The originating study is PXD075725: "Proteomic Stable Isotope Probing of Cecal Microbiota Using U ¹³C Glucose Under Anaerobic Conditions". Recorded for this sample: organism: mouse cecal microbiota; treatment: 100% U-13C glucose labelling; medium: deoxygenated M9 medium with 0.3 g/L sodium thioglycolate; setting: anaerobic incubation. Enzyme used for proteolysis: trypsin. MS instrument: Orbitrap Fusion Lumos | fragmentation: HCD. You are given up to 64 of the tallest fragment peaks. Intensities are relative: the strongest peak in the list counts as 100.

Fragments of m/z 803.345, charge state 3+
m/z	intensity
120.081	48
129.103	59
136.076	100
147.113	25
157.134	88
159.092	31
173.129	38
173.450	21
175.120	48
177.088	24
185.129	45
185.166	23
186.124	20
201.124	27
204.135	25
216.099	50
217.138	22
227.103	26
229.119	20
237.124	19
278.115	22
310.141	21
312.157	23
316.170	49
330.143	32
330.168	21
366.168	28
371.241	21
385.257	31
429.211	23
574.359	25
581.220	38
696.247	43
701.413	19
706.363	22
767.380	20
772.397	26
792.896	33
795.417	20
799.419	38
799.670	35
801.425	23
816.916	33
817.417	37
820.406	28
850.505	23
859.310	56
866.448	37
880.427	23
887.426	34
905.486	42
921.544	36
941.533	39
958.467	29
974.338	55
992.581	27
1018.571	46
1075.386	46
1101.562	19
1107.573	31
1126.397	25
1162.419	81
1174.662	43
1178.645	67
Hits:
1. AIMINYNPETVSTDYDMC(+57.02)DR, very high
Elemental formula: C100H154N26O37S3
Bonds covered: 11 of 19
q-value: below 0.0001
Residues the ladder does not order: A1-I2, I4-Y6, P8-V11, M17-D19
Peak labels: 136.076 is Y immonium, 157.134 is a2, 1162.419 is y9, 859.310 is y6, 974.338 is y7, 316.170 is b3, 175.120 is y1, 1075.386 is y8, 185.129 is b2, 696.247 is y5, 581.220 is y4, 820.406 is b7, 312.157 is internal ETV-H2O, 706.363 is b6, 330.168 is internal ETV
Further peaks fit a co-eluting peptide: TNNVDAAAYVGTVIAK, charge 2, m/z 803.92; its peaks: 147.113 is y1, 216.099 is b2, 330.143 is b3, 429.211 is b4, 850.505 is y8, 921.544 is y9, 992.581 is y10, 1178.645 is y12